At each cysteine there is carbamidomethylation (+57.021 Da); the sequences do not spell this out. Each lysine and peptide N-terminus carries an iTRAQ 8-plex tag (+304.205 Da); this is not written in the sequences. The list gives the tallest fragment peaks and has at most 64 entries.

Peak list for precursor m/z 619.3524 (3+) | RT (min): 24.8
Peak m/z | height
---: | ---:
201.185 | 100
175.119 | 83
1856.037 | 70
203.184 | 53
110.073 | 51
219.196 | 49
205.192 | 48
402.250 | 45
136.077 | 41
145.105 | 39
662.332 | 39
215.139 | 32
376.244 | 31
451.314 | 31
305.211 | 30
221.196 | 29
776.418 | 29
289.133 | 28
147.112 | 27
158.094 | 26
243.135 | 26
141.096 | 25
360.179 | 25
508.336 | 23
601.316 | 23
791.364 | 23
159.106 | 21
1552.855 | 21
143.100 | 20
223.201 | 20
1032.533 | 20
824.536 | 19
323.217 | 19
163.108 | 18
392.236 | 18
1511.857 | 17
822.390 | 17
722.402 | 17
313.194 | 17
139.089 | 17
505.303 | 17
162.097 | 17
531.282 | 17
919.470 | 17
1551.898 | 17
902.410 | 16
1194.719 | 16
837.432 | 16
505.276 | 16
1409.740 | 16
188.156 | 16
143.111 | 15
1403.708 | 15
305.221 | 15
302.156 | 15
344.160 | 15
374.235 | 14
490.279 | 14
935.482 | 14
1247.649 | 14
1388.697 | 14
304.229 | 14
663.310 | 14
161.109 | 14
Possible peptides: {"SKLQEMEGAVR": 0.99}
Formula: C65[13C]14H138N22[15N]2O24S
Calculated mass: 1855.0447 Da
Precursor mass error: -5.0 ppm
Intensity explained: 25%
Backbone bonds with an ion: 7 of 10
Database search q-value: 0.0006
Protein match: Myosin heavy chain 11 (MYH11, A0ABI7XLU1)
Location: 1806-1816
Neutral mass: 1855.035 Da
Residues the ladder does not order: S1-K2, L3-Q4, A9-V10
Fragment matches:
m/z 158.094: y_1-NH3
m/z 175.119: y_1
m/z 305.211: tag ion
m/z 402.250: y_4
m/z 531.282: y_5
m/z 662.332: y_6
m/z 791.364: y_7
m/z 824.536: b_2
m/z 902.410: y_8-NH3
m/z 1032.533: y_9
m/z 1194.719: b_5
m/z 1511.857: b_8
m/z 1856.037: precursor

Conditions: Sample organism: Felis catus. Recorded for this sample: time: 7 days post-infection. Proteolysis: trypsin. Spectrometer: TripleTOF 5600.